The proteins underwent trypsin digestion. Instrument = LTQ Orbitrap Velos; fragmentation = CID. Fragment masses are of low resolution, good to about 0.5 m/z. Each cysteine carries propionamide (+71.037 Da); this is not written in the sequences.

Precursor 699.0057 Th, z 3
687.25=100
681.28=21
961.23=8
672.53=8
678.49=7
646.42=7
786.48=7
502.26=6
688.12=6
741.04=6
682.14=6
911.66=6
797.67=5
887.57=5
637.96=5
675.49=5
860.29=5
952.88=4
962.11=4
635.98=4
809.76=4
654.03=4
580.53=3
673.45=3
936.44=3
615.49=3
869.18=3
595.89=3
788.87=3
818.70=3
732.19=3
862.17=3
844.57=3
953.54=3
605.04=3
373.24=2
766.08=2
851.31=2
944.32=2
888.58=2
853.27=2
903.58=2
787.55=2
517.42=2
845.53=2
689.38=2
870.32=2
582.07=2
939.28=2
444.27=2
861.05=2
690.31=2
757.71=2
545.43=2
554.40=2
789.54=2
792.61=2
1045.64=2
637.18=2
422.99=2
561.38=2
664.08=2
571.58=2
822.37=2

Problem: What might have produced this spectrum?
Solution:
1. ATGETSQNFNGTTNGLEVVR | 0.99

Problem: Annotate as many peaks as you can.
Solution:
m/z 373.24: y3
m/z 502.26: y4
m/z 580.53: y11++
m/z 615.49: y5
m/z 654.03: y12++
m/z 672.53: y6
m/z 673.45: y6 isotope
m/z 786.48: y7
m/z 787.55: y7 isotope
m/z 818.70: y15++
m/z 887.57: y8
m/z 888.58: y8 isotope
m/z 936.44: b9

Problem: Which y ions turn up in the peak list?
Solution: y3, y4, y5, y6, y7, y8, y11, y12 and y15.

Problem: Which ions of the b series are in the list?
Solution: b9.

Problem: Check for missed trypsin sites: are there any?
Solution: No, none.